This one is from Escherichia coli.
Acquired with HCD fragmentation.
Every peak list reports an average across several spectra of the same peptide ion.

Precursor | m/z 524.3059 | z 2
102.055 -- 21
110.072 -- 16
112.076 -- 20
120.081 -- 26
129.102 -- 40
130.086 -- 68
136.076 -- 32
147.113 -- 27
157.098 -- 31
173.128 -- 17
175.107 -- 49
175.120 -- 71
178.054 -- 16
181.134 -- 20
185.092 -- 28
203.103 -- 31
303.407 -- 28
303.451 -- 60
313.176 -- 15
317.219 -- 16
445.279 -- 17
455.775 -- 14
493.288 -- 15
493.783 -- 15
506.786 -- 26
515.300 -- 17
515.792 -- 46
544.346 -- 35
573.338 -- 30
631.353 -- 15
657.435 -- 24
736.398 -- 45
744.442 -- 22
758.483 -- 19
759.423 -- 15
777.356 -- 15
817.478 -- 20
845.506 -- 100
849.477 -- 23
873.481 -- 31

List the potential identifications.
TTSTLVQGIK - 0.99

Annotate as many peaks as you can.
* 129.10 = y1-H2O
* 130.09 = y1-NH3
* 147.11 = y1
* 175.11 = a2
* 185.09 = b2-H2O
* 203.10 = b2
* 317.22 = y3
* 445.28 = y4
* 515.30 = prec-H2O 2+
* 515.79 = prec-NH3 2+
* 544.35 = y5
* 657.44 = y6
* 758.48 = y7
* 845.51 = y8